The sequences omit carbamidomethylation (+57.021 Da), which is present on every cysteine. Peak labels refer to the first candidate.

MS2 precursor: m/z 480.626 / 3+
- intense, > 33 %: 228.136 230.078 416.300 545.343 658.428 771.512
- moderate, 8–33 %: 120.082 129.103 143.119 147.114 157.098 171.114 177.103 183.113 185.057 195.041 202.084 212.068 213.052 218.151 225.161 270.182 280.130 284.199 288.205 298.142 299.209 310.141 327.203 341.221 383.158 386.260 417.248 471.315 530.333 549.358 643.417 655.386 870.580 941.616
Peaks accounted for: 129.103 y1-18; 143.119 internal IG-28; 147.114 y1; 157.098 internal GV; 171.114 internal IG; 202.084 a2; 212.068 b2-18; 213.052 b2-17; 228.136 internal NI; 230.078 b2; 270.182 internal IGV; 284.199 internal AVL; 327.203 internal GVAV; 341.221 internal IGVA; 383.158 b4-17; 386.260 y6(2+); 416.300 y3; 471.315 y8(2+); 545.343 y4; 549.358 y10(2+); 658.428 y5; 771.512 y6; 870.580 y7; 941.616 y8
Peptide call: DNIGVAVLLELRK
Confidence in the match: 99%
Next best: none
Modified residues: none
Monoisotopic mass: 1438.8508 Da
Explained intensity: 72%
Backbone bonds with an ion: 9 of 12
Residues whose order the peaks leave open: D1-N2, G4-V5, L11-R12

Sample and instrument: Biological source: Homo sapiens. Digestion: trypsin. Ion dissociation was performed by HCD.